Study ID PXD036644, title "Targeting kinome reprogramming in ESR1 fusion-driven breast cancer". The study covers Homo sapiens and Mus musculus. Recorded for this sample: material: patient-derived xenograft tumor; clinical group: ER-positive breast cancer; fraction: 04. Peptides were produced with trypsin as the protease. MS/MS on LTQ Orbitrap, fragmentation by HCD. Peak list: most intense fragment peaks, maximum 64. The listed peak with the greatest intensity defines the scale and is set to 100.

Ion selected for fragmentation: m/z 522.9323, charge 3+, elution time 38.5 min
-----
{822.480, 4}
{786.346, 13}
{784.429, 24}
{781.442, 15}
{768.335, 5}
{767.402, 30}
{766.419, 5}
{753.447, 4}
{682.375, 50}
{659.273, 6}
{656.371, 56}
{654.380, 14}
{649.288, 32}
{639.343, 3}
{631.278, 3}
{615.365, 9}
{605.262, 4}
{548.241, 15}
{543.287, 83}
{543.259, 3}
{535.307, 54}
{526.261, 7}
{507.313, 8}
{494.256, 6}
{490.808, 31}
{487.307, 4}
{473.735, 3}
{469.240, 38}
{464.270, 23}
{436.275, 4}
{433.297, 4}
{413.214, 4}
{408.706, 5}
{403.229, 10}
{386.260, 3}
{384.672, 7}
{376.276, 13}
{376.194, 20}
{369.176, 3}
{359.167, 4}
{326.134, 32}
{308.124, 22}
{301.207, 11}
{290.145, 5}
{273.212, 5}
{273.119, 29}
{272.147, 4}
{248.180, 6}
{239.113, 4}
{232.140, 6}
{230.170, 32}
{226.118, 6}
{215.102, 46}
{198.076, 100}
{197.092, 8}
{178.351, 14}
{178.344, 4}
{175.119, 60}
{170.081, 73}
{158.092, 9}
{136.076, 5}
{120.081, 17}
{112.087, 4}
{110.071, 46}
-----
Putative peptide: [+229.1629]-AYAFVHTGDNSR (secure)
Formula: C66[13C]4H104N19[15N]O21 | Matched intensity: 39% | Backbone bonds with an ion: 9 of 11 | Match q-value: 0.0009 | Observed mass: 1565.775 Da
Labelled peaks:
-----
{822.480, 4} [n/a]
{786.346, 13} [y7]
{784.429, 24} [n/a]
{781.442, 15} [b5]
{768.335, 5} [y7-18]
{767.402, 30} [n/a]
{766.419, 5} [n/a]
{753.447, 4} [a5]
{682.375, 50} [b4]
{659.273, 6} [n/a]
{656.371, 56} [n/a]
{654.380, 14} [a4]
{649.288, 32} [y6]
{639.343, 3} [n/a]
{631.278, 3} [y6-18]
{615.365, 9} [n/a]
{605.262, 4} [n/a]
{548.241, 15} [y5]
{543.287, 83} [n/a]
{543.259, 3} [y10-18^2]
{535.307, 54} [b3]
{526.261, 7} [n/a]
{507.313, 8} [a3]
{494.256, 6} [n/a]
{490.808, 31} [n/a]
{487.307, 4} [n/a]
{473.735, 3} [n/a]
{469.240, 38} [n/a]
{464.270, 23} [b2]
{436.275, 4} [a2]
{433.297, 4} [n/a]
{413.214, 4} [n/a]
{408.706, 5} [n/a]
{403.229, 10} [n/a]
{386.260, 3} [n/a]
{384.672, 7} [y7-18^2]
{376.276, 13} [n/a]
{376.194, 20} [y3]
{369.176, 3} [n/a]
{359.167, 4} [y3-17]
{326.134, 32} [n/a]
{308.124, 22} [n/a]
{301.207, 11} [b1]
{290.145, 5} [n/a]
{273.212, 5} [a1]
{273.119, 29} [n/a]
{272.147, 4} [n/a]
{248.180, 6} [n/a]
{239.113, 4} [n/a]
{232.140, 6} [n/a]
{230.170, 32} [cleaved tag]
{226.118, 6} [n/a]
{215.102, 46} [n/a]
{198.076, 100} [n/a]
{197.092, 8} [n/a]
{178.351, 14} [n/a]
{178.344, 4} [n/a]
{175.119, 60} [y1]
{170.081, 73} [n/a]
{158.092, 9} [y1-17]
{136.076, 5} [imm(Y)]
{120.081, 17} [imm(F)]
{112.087, 4} [imm(R-17)]
{110.071, 46} [imm(H)]
-----